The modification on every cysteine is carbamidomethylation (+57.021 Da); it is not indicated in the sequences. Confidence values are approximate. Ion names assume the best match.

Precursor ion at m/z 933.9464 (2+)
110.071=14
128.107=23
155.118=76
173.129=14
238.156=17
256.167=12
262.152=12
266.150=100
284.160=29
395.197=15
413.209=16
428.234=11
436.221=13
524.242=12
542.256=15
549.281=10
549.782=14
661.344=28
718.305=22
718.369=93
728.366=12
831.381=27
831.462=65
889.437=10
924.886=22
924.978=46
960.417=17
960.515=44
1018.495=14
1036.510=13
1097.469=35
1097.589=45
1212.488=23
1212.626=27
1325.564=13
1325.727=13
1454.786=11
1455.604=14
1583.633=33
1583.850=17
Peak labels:
- 266.150: b2-H2O
- 718.369: y8
- 284.160: b2
- 661.344: y7
- 128.107: a1
- 413.209: b3
- 395.197: b3-H2O
- 542.256: b4
- 110.071: imm(H)
- 436.221: y4
- 262.152: y2
- 524.242: b4-H2O
- 256.167: a2
- 549.281: y11(2+)
Sequence: [+42.0106]-LQEELDHELGPGASSSR
Est. probability: 90%
Not ruled out: nothing close
Mods: acetylation on the N-terminus; Cleavages seen: 8 of 16; Protein: Steroid 21-hydroxylase (CYP21A2, P08686); Organism: Homo sapiens; Stretches of unproven order: L1-Q2, L5-D6, H7-L9, P11-A13, S16-R17

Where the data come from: Sample species: Homo sapiens. Sample details: clinical group: histologically normal; time: adult; material: adrenal gland; extract: SDS-PAGE gel protein fractionation; method: gel fractionation, LTQ Orbitrap Elite; fraction: 14. Protein cleavage by trypsin. Fragmentation | HCD.